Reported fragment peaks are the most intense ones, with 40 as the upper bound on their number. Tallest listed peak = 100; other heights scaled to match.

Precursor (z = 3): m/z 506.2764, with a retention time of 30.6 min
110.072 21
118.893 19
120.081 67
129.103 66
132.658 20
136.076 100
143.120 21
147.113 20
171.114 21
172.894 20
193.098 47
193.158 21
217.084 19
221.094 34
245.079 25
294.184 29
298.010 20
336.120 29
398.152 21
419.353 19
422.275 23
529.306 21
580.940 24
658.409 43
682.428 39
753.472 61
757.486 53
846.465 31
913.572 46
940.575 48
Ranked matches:
- LGYDESVAFLKFK (99%)
Chemical formula: C73H109N15O20; Calculated mass: 1515.7973 Da; Precursor mass error: +6.6 ppm; Share of listed intensity explained: 46%; Cleavages seen: 6 of 12; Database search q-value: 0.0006; Species: Acididesulfobacillus acetoxydans; Observed mass: 1515.807 Da; Residues the ladder does not order: L1-G2, Y3-V7, F9-L10
Peak assignments: y1 (147.113), y2 (294.184), y3 (422.275), y5 (682.428), y6 (753.472), b2 (171.114), y1-H2O (129.103), a2 (143.120), int GYD (336.120), F immonium (120.081), Y immonium (136.076)

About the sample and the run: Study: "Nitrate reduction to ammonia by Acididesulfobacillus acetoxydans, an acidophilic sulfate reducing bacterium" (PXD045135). The sample was obtained from Acididesulfobacillus acetoxydans. Recorded for this sample: strain: DSM 29876; material: cells; medium: anoxic basal medium with glycerol and yeast extract; time: mid-exponential phase; treatment: nitrate as electron acceptor (20 mM nitrate). Proteolytic enzyme: trypsin. Tandem mass spectra were obtained on Orbitrap Exploris 480 by means of HCD fragmentation.